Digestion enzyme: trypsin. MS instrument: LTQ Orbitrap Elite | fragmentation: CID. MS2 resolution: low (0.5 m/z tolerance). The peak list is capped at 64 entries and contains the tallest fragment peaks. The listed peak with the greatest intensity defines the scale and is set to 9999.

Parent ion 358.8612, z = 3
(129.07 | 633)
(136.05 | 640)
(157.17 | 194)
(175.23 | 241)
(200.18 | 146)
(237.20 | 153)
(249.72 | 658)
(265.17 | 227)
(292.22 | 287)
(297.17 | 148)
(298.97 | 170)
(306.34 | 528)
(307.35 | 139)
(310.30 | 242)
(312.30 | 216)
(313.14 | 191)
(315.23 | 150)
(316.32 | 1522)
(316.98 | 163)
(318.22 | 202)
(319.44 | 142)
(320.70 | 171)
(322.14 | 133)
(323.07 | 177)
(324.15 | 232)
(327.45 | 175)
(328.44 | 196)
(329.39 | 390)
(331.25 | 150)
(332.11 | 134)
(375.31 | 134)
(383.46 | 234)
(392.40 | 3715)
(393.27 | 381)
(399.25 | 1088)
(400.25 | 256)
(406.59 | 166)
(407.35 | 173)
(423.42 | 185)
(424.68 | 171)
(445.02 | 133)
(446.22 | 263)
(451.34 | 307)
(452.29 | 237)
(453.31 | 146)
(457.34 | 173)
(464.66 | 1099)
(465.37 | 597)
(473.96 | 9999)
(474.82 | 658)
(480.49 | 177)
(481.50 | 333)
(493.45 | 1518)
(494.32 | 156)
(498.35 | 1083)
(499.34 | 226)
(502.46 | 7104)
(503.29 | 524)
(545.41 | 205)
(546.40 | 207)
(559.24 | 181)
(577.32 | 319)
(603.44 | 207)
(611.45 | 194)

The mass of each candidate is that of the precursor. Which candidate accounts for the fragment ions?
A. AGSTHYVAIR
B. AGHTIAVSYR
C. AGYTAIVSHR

Option C, AGYTAIVSHR.

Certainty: almost certain
Assignments: b2 = 129.07 | Imm-Y = 136.05 | y1 = 175.23 | y4++ = 249.72 | b3 = 292.22 | y5++ = 306.34 | y2 = 312.30 | y8+++ = 316.32 | y7++ = 392.40 | y3 = 399.25 | y3 M+1 = 400.25 | y8++ = 473.96 | y9-H2O++ = 493.45 | y4 = 498.35 | y4 M+1 = 499.34 | y9++ = 502.46 | b6 = 577.32